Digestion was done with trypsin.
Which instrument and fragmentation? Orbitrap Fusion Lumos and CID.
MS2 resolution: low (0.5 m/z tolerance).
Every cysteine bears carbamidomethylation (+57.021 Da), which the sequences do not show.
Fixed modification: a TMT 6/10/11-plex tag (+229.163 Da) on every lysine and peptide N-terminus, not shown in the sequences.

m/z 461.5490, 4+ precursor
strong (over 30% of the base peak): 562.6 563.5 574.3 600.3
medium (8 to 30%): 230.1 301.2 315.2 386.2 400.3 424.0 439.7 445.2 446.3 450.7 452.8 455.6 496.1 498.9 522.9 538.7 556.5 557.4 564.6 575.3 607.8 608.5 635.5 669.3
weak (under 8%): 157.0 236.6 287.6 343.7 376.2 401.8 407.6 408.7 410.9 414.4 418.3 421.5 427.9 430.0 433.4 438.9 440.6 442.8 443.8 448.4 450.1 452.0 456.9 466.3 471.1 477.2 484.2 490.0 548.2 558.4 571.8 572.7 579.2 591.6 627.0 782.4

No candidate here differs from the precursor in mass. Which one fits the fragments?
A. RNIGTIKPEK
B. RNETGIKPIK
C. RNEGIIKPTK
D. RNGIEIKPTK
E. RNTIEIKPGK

The answer is C. The number of matched b and y ions is 7 for A, 9 for B, 17 for C, 15 for D and 8 for E.

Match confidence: 99%
Fragment matches:
315.2: b(3)^2
376.2: y(1)
386.2: b(1)
400.3: b(5)^2
477.2: y(2)
522.9: y(5)^2
557.4: y(3)-NH3
558.4: y(3)-NH3 13C
574.3: y(3)
575.3: y(3) 13C
607.8: y(7)^2
635.5: b(7)^2
669.3: b(4)-NH3